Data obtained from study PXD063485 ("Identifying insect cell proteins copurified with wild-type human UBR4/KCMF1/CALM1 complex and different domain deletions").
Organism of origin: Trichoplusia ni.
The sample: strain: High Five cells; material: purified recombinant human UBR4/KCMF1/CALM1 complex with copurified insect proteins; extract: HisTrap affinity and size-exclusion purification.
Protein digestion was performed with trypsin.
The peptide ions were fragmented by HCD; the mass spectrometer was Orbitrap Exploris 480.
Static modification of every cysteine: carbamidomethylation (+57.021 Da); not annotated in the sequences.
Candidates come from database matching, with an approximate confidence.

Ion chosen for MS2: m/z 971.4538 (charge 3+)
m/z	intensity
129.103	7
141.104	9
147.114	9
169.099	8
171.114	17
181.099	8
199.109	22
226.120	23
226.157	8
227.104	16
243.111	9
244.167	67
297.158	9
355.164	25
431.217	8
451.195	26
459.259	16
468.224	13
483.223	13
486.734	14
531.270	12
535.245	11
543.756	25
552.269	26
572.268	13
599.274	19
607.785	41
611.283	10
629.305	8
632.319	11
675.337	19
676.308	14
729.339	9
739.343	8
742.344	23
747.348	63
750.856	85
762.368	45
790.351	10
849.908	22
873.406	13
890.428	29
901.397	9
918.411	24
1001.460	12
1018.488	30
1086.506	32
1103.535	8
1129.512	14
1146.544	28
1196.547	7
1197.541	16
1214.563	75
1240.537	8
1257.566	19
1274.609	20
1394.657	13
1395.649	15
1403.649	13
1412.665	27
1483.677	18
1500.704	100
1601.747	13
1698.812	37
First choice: APQPHTDPQNQPTPEQQQQSSESQPK (99%)
PTMs: none
Monoisotopic mass: 2911.3333 Da
Precursor mass error: +2.2 ppm
Share of listed intensity explained: 90%
Backbone bonds with an ion: 20 of 25
Protein match: La-related protein 1-like (LOC113508673, A0A7E5X2W4)
Residues: 118-143
Taxon: Trichoplusia ni
Residues the ladder does not order: A1-P2, P4-H5, P8-Q9, S21-E22, S23-Q24
Peak labels: 1500.704 (y13); 750.856 (y13(2+)); 1214.563 (b11); 244.167 (y2); 747.348 (b7); 762.368 (y7); 607.785 (b11(2+)); 1698.812 (y15); 1086.506 (b10); 1018.488 (y9); 890.428 (y8); 1146.544 (y10); 1412.665 (b13); 451.195 (internal-PHTD); 543.756 (b10(2+)); 355.164 (internal-PEQ); 226.120 (internal-PQ); 742.344 (y13-17(2+)); 849.908 (y15(2+)); 199.109 (internal-PT); 1274.609 (y11); 599.274 (b11-17(2+)); 675.337 (y6); 1483.677 (y13-17); 171.114 (internal-PT-28); 459.259 (y4); 1197.541 (b11-17); 227.104 (internal-PE); 1395.649 (b13-17); 486.734 (b9(2+)); 676.308 (internal-PQPHTD); 1129.512 (y10-17); 873.406 (y8-17); 483.223 (internal-PEQQ); 468.224 (internal-PQNQ); 1601.747 (y14); 1394.657 (b13-18); 1403.649 (y12); 531.270 (b5); 1001.460 (y9-17); 535.245 (b10-17(2+)); 632.319 (b6); 611.283 (internal-PEQQQ); 243.111 (internal-QN); 297.158 (b3); 147.114 (y1); 141.104 (a2); 729.339 (b7-18); 739.343 (internal-PEQQQQ); 226.157 (y2-18); 169.099 (b2); 181.099 (internal-PT-18); 1196.547 (b11-18); 129.103 (y1-18)